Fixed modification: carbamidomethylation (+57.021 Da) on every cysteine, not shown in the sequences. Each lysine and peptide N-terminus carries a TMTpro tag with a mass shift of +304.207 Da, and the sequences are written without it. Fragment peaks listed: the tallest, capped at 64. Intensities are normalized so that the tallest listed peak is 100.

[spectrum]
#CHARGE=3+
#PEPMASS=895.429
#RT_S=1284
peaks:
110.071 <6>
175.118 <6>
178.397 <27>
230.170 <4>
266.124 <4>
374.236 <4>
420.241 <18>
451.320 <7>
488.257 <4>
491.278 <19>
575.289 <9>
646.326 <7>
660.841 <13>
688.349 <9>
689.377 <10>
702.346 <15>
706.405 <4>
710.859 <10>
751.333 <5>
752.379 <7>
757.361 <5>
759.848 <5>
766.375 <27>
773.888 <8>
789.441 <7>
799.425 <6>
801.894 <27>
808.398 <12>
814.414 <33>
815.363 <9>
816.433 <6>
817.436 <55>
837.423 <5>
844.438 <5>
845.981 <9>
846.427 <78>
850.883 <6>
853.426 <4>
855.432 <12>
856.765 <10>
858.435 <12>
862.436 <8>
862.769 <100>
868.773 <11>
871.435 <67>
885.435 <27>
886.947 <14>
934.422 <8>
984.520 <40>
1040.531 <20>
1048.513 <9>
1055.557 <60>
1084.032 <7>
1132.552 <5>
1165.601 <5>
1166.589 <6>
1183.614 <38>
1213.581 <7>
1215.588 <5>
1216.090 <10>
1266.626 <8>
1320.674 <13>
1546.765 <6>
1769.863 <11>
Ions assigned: 175.118 = y1 +R, 488.257 = y5, 575.289 = y6 +S, 646.326 = y7 +A, 814.414 = y9 +PA, 871.435 = y10 +G, 984.520 = y11 +L, 1055.557 = y12 +A, 1183.614 = y13 +Q, 1320.674 = y14 +H, 660.841 = y14²⁺, 1546.765 = y16 +PE, 773.888 = y16²⁺, 934.422 = y19²⁺ +PGS[Phospho], 420.241 = b1 +D, 491.278 = b2 +A, 689.377 = b4 +PT, 817.436 = b5 +Q, 751.333 = b11²⁺, 815.363 = b12²⁺ +Q, 850.883 = b13²⁺ +A, 853.426 = y10-H2O, 1165.601 = y13-H2O, 1166.589 = y13-NH3, 808.398 = y17-H3PO4²⁺, 1769.863 = y19-H3PO4, 885.435 = y19-H3PO4²⁺, 1048.513 = y22-H3PO4²⁺, 1084.032 = y23-H3PO4²⁺, 799.425 = b5-H2O, 1040.531 = b8-H3PO4, 1266.626 = b10-H3PO4, 702.346 = b11-H3PO4²⁺, 766.375 = b12-H3PO4²⁺, 801.894 = b13-H3PO4²⁺, 858.435 = b14-H3PO4²⁺, 886.947 = b15-H3PO4²⁺, 789.441 = a5, 862.769 = precursor-H3PO4³⁺, 266.124 = int(HQ), 110.071 = immonium H
Match: DAPTQPGS[Phospho]PEHQALGPAASGAQGR (near certain, 99%)
Elemental formula: C103[13C]7H176N33[15N]2O41P | Calculated mass: 2683.2676 Da | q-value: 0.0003 | From protein: Dendrin (DDN, O94850) | Location: 560-583 | Organism: Homo sapiens

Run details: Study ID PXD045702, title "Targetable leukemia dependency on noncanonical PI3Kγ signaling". Sample from Homo sapiens. Recorded for this sample: extract: phosphopeptide enrichment (Fe-NTA). Digestion enzyme: trypsin. Run on Orbitrap Fusion Lumos, fragmented with HCD.